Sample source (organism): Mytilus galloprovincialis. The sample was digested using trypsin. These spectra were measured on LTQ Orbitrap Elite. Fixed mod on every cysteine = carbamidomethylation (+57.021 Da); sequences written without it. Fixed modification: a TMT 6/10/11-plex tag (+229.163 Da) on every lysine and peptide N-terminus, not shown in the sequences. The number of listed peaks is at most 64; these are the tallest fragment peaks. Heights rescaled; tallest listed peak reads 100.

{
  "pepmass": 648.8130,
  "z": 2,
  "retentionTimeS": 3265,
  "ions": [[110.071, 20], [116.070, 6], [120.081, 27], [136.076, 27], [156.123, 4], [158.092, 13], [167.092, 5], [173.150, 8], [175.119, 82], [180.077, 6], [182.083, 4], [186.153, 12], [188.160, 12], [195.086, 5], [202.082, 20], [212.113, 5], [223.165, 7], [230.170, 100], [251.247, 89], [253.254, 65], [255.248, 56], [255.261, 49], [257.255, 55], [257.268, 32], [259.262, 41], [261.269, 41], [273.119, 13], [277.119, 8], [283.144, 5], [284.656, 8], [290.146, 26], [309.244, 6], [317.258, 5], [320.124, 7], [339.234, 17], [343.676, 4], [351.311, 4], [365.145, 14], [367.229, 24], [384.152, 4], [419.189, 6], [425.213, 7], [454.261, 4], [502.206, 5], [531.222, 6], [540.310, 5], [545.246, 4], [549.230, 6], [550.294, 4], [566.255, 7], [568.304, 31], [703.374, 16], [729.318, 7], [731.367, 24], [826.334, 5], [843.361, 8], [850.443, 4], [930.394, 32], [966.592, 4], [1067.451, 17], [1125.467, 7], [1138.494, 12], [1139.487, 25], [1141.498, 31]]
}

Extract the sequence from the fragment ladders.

Taking the precursor at m/z 648.8130 with its charge of 2+, we get a neutral mass of 1295.611 Da.

y ions in order from the C-terminus, measured from water plus a proton (19.018):
y1 175.119: +156.101 = R
y2 290.146: +115.027 = D
y3 419.189: +129.043 = E
y4 566.255: +147.066 = F
y5 729.318: +163.063 = Y
y6 843.361: +114.043 = N
y7 930.394: +87.033 = S
What remains between the final y ion and the whole peptide (MH+)? 366.22 = H with the terminal +229.16

b series read N-terminus first; origin at a proton (1.007):
b1 367.229: +366.222 = H with the terminal +229.16
b2 454.261: +87.032 = S
b3 568.304: +114.043 = N
b4 731.367: +163.063 = Y

Spectrum assigned to HSNYFEDR (calc. 1295.610 Da).

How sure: firm, 99%
Peak assignments: 110.07 -> imm H, 120.08 -> imm F, 136.08 -> imm Y, 158.09 -> y1-NH3, 175.12 -> y1, 230.17 -> cleaved tag, 273.12 -> y2-NH3, 290.15 -> y2, 339.23 -> a1, 365.15 -> SNY internal, 367.23 -> b1, 419.19 -> y3, 454.26 -> b2, 540.31 -> a3, 549.23 -> y4-NH3, 550.29 -> b3-H2O, 566.26 -> y4, 568.30 -> b3, 703.37 -> a4, 729.32 -> y5, 731.37 -> b4, 826.33 -> y6-NH3, 843.36 -> y6, 930.39 -> y7